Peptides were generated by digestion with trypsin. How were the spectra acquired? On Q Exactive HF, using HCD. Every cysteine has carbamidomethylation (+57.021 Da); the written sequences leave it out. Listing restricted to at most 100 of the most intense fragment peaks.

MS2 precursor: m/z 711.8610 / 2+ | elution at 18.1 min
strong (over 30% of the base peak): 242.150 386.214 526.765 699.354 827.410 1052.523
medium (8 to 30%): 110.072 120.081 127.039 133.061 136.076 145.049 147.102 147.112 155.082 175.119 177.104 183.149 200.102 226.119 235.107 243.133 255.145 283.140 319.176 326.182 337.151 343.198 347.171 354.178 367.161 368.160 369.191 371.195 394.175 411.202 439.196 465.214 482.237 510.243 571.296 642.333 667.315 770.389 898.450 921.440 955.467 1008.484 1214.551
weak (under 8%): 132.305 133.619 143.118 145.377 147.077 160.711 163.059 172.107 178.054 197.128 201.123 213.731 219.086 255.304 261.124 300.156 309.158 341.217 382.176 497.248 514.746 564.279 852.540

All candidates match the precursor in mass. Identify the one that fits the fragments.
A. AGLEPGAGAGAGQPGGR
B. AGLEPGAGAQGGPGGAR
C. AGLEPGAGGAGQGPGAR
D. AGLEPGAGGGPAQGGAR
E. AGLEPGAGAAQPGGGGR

Answer: A
Matched ions (b and y): 13 for A, 11 for B, 10 for C, 9 for D and 10 for E.

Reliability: secure
Fragment ions:
internal-PG	155.082
y1	175.119
internal-AGA	200.102
internal-QP	226.119
b3	242.150
internal-LE	243.133
internal-GQP	283.140
internal-GLE	300.156
a4	343.198
internal-AGQP	354.178
y4-NH3	369.191
b4	371.195
y4	386.214
internal-PGAGAG	411.202
y5-NH3	497.248
y13^2	526.765
y6	571.296
y7	642.333
y8	699.354
y9	770.389
y10	827.410
y11	898.450
y12	955.467
y13	1052.523